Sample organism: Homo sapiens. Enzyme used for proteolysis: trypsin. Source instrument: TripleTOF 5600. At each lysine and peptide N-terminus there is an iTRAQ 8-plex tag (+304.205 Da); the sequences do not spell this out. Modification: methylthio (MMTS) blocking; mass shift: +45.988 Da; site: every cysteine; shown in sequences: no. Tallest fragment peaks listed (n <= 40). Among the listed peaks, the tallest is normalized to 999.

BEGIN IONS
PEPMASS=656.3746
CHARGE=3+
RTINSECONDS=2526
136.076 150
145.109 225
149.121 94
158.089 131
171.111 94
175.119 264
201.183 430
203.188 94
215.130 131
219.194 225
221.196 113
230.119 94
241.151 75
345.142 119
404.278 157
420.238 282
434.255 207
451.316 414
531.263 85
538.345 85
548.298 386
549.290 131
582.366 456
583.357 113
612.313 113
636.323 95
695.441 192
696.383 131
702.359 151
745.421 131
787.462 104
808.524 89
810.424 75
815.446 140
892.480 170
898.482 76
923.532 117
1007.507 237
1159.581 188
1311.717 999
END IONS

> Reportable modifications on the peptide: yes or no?
None to report.

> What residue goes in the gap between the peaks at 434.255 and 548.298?
That is a gap of 114.043, so it matches asparagine (N) (residue mass 114.043).

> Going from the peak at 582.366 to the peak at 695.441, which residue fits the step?
The interval measures 113.075 and matches leucine or isoleucine (L/I), residue mass 113.084.

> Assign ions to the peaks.
451.316 y1, 582.366 y2, 695.441 y3, 808.524 y4, 434.255 b1, 548.298 b2, 702.359 b4, 815.446 b5, 1159.581 b8, 531.263 b2-NH3, 898.482 b6-H2O, 787.462 a5, 345.142 TQD internal

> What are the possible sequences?
1) ENPGLTQDIIMK, probability 99%